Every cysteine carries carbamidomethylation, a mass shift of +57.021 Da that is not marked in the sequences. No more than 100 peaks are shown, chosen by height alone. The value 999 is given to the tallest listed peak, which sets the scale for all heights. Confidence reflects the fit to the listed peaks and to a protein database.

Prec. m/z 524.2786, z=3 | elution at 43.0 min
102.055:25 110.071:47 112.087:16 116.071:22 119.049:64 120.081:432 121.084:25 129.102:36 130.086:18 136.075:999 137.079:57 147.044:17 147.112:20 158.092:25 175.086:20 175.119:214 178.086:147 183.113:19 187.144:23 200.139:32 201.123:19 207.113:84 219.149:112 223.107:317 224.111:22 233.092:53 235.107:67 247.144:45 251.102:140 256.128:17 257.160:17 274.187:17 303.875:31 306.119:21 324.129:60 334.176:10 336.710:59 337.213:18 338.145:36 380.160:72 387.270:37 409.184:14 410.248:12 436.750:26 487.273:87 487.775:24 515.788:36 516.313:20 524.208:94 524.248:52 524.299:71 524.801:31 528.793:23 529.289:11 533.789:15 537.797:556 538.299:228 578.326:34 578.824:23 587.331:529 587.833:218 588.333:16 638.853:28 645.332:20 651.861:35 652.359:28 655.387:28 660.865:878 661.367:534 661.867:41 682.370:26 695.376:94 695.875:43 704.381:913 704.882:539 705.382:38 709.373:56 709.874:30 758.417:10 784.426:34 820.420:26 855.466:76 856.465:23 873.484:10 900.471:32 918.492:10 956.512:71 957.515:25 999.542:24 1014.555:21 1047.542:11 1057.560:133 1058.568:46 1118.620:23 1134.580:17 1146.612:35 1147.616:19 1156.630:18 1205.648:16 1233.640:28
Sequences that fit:
- YSFVTTAEREIVR (high, 99%)
Elemental formula: C70H111N19O22; Mass error: -0.7 ppm; Share of listed intensity explained: 86%; Bond coverage: 11 of 12; Neutral mass: 1569.814 Da; Order not fixed by the main ion series: A7-E8
Ions assigned:
175.119,y1
274.187,y2
387.270,y3
516.313,y4
336.710,y5^2+
436.750,y7^2+
487.273,y8^2+
537.797,y9^2+
587.331,y10^2+
660.865,y11^2+
704.381,y12^2+
251.102,b2
158.092,y1-NH3
257.160,y2-NH3
655.387,y5-NH3
784.426,y6-NH3
855.466,y7-NH3
956.512,y8-NH3
1057.560,y9-NH3
528.793,y9-H2O^2+
1156.630,y10-NH3
578.326,y10-H2O^2+
651.861,y11-H2O^2+
695.376,y12-H2O^2+
233.092,b2-H2O
380.160,b3-H2O
223.107,a2
183.113,int(VT-H2O)
201.123,int(VT)
207.113,int(SF-CO)
219.149,int(FV-CO)
235.107,int(SF)
247.144,int(FV)
334.176,int(SFV)
102.055,Imm-E
112.087,Imm-R-NH3
120.081,Imm-F
136.075,Imm-Y
121.084,Imm-F 13C
137.079,Imm-Y 13C
224.111,a2 13C
337.213,y5^2+ 13C
487.775,y8^2+ 13C
538.299,y9^2+ 13C
578.824,y10-H2O^2+ 13C
587.833,y10^2+ 13C
588.333,y10^2+ 13C2
652.359,y11-H2O^2+ 13C
661.367,y11^2+ 13C
661.867,y11^2+ 13C2
695.875,y12-H2O^2+ 13C
704.882,y12^2+ 13C
705.382,y12^2+ 13C2
856.465,y7-NH3 13C
957.515,y8-NH3 13C
1058.568,y9-NH3 13C

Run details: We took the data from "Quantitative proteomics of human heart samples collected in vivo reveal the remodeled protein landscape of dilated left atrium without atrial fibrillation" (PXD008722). Organism(s): Homo sapiens. Sample details: material: right atrium biopsy; clinical group: mitral valve regurgitation; fraction: 2. The sample was digested using trypsin. MS/MS on Q Exactive, fragmentation by HCD.